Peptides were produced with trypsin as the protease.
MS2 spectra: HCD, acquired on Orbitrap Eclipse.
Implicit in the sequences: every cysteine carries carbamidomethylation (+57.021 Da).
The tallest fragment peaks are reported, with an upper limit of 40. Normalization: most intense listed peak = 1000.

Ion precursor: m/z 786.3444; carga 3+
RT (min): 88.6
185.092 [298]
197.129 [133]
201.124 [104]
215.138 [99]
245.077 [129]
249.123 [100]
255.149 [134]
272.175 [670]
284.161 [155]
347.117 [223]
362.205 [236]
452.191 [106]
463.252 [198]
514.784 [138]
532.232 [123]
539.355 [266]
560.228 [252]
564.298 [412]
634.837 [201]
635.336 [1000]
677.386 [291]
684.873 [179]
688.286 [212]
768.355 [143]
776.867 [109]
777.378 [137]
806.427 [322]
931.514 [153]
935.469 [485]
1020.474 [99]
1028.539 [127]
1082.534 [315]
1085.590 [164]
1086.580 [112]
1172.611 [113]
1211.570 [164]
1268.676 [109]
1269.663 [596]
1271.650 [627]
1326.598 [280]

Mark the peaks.
y3 +SQK at 362.205, y4 +T at 463.252, y5 +T at 564.298, y6 +L at 677.386, y7 +E at 806.427, y8 +E at 935.469, y9 +F at 1082.534, y10 +E at 1211.570, y11 +D at 1326.598, b2 +WC at 347.117, b4 +NV at 560.228, b5 +Q at 688.286, a4 at 532.232

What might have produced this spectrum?
WCNVQNTQDEFEELTTSQK
Match probability: 99%
Other candidates: none close